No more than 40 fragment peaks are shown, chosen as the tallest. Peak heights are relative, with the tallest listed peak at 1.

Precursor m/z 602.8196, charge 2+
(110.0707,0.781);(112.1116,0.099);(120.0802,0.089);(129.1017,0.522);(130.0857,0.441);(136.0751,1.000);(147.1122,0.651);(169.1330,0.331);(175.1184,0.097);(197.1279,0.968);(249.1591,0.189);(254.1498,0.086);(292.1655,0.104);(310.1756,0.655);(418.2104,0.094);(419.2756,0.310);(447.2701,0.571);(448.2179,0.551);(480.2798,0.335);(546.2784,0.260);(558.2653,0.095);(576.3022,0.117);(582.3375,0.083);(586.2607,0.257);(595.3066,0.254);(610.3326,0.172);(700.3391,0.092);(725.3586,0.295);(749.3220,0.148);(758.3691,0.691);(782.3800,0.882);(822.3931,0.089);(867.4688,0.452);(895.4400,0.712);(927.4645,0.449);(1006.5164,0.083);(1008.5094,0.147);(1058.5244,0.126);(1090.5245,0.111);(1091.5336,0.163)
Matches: no reliable match
Neutral mass: 1203.625 Da

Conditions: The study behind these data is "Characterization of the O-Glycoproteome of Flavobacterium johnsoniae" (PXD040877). Species: Flavobacterium johnsoniae UW101. Experimental condition: strain: UW101; extract: SDS-PAGE gel bands, trypsin digest. The protein sample was treated with trypsin for digestion. For these measurements the instrument was Orbitrap Fusion Lumos.